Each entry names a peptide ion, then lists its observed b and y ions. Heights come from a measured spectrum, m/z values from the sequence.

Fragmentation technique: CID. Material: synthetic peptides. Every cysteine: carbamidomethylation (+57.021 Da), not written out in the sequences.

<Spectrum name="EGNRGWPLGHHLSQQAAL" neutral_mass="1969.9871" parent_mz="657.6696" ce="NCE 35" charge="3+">
<mz_values>187.071 203.139 229.111 274.176 301.114 350.662 399.188 402.235 434.238 455.730 457.215 484.241 502.767 514.237 530.293 531.278 552.770 617.325 621.300 636.346 677.842 700.316 721.358 729.386 730.409 785.387 797.369 835.947 849.416 867.468 910.453 920.453 921.480 967.474 1004.527 1061.549 1104.533 1241.592 1271.686 1354.676</mz_values>
<intensity_values>1 7 1 3 5 2 4 3 1 5 3 6 4 4 9 5 5 12 13 19 15 7 12 3 2 28 3 4 67 3 4 100 38 1 1 2 2 1 1 1</intensity_values>
<label>"b2" "y2" "b4++" "y3" "b3" "b6++" "b7++" "y4" "y8++" "b8++" "b4" "b9++" "y9++" "b5" "y5" "y10++" "b10++" "y6" "b11++" "y12++" "b12++" "b6" "b13++" "y13++" "y7" "b14++" "b7" "y15++" "b15++" "y8" "b8" "b17++" "y17++" "b9" "y9" "y10" "b10" "b11" "y12" "b12"</label>
</Spectrum>

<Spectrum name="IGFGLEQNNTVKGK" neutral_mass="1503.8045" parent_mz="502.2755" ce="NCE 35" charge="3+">
<mz_values>147.113 166.618 171.113 204.134 216.152 266.676 318.181 323.698 332.229 375.203 380.719 431.298 444.749 488.287 509.270 532.345 565.812 594.323 617.329 646.388 651.346 667.857 679.857 696.367 745.388 760.431 859.431 888.490 973.474 1017.532 1074.521 1173.590</mz_values>
<intensity_values>1 1 5 1 1 1 3 1 1 2 1 1 3 2 1 2 6 32 1 2 1 80 1 100 1 1 1 1 1 1 1 1</intensity_values>
<label>"y1" "y3++" "b2" "y2" "y4++" "y5++" "b3" "y6++" "y3" "b4" "y7++" "y4" "y8++" "b5" "y9++" "y5" "y10++" "y11++" "b6" "y6" "b12++" "y12++" "b13++" "y13++" "b7" "y7" "b8" "y8" "b9" "y9" "b10" "b11"</label>
</Spectrum>

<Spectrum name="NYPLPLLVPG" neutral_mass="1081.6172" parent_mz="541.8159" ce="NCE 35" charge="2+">
<mz_values>173.092 272.160 278.114 385.245 488.250 498.329 585.303 595.381 698.387 708.465 805.518 811.471 910.540</mz_values>
<intensity_values>40 14 11 3 13 15 1 9 5 1 17 18 100</intensity_values>
<label>"y2" "y3" "b2" "y4" "b4" "y5" "b5" "y6" "b6" "y7" "y8" "b7" "b8"</label>
</Spectrum>

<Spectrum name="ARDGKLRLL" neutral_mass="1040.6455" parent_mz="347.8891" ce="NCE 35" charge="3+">
<mz_values>114.576 132.102 172.090 200.601 201.147 228.146 245.186 264.648 321.190 321.737 343.172 350.247 399.241 400.194 401.287 455.783 485.811 514.371 528.289 641.373 642.466 699.488 797.474 814.515</mz_values>
<intensity_values>1 2 1 1 1 15 3 3 4 5 1 100 5 11 25 8 1 73 6 1 1 1 1 1</intensity_values>
<label>"b2++" "y1" "b3++" "b4++" "y3++" "b2" "y2" "b5++" "b6++" "y5++" "b3" "y6++" "b7++" "b4" "y3" "b8++" "y8++" "y4" "b5" "b6" "y5" "y6" "b7" "y7"</label>
</Spectrum>

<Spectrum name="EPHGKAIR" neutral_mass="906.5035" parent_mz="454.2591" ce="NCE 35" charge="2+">
<mz_values>175.119 211.095 227.103 244.171 275.143 288.203 341.211 359.240 364.162 367.203 389.738 487.335 544.357 549.278 620.315 681.415 733.399 778.468</mz_values>
<intensity_values>7 11 37 81 3 9 41 24 1 14 16 1 4 6 6 100 4 11</intensity_values>
<label>"y1" "b4++" "b2" "y4++" "b5++" "y2" "y6++" "y3" "b3" "b7++" "y7++" "y4" "y5" "b5" "b6" "y6" "b7" "y7"</label>
</Spectrum>

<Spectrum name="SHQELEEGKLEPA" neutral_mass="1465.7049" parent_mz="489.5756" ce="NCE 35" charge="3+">
<mz_values>187.108 225.098 279.168 298.145 307.679 316.150 362.667 372.200 427.188 429.234 436.722 482.199 493.264 519.746 557.329 576.288 595.283 614.351 640.810 689.336 690.344 724.326 743.393 853.369 872.436 910.390 1038.485 1114.563</mz_values>
<intensity_values>22 1 1 5 1 1 18 4 18 1 3 2 1 1 2 3 6 10 100 2 1 5 9 1 2 1 1 1</intensity_values>
<label>"y2" "b2" "y5++" "b5++" "y6++" "y3" "b6++" "y7++" "b7++" "y4" "y8++" "b4" "y9++" "b9++" "y5" "b10++" "b5" "y6" "b11++" "b12++" "y12++" "b6" "y7" "b7" "y8" "b8" "b9" "y10"</label>
</Spectrum>

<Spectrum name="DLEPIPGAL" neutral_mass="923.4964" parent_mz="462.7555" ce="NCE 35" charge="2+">
<mz_values>132.102 203.139 229.118 260.160 357.213 358.161 455.214 470.297 567.350 568.298 665.350 696.393 722.372 793.409 809.477</mz_values>
<intensity_values>1 1 7 2 100 27 1 1 11 95 9 5 1 23 1</intensity_values>
<label>"y1" "y2" "b2" "y3" "y4" "b3" "b4" "y5" "y6" "b5" "b6" "y7" "b7" "b8" "y8"</label>
</Spectrum>

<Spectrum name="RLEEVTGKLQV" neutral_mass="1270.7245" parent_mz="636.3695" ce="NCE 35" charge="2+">
<mz_values>246.145 270.192 314.177 323.200 359.229 364.701 393.211 399.235 437.256 457.259 487.324 513.801 528.278 544.345 558.319 577.830 627.346 645.393 728.394 744.461 785.415 873.504 913.510 1002.547 1026.594 1115.631 1154.653</mz_values>
<intensity_values>12 4 1 1 11 1 1 13 1 3 5 53 35 12 1 78 95 6 47 6 39 5 100 1 66 2 1</intensity_values>
<label>"y2" "b2" "b5++" "y6++" "y3" "b6++" "b7++" "b3" "y8++" "b8++" "y4" "b9++" "b4" "y5" "y10++" "b10++" "b5" "y6" "b6" "y7" "b7" "y8" "b8" "y9" "b9" "y10" "b10"</label>
</Spectrum>

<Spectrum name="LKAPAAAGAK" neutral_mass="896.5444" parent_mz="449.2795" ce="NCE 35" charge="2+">
<mz_values>147.113 209.126 218.150 242.186 275.171 276.679 293.171 312.197 313.223 328.690 346.208 376.227 392.737 410.276 417.246 481.313 488.283 552.350 585.336 623.388 656.373 680.409 751.446 784.468</mz_values>
<intensity_values>1 1 1 30 1 1 1 1 15 1 1 1 12 1 2 1 1 1 55 1 100 1 2 1</intensity_values>
<label>"y1" "y5++" "y2" "b2" "y3" "b6++" "y7++" "b7++" "b3" "y8++" "y4" "b9++" "y9++" "b4" "y5" "b5" "y6" "b6" "y7" "b7" "y8" "b8" "b9" "y9"</label>
</Spectrum>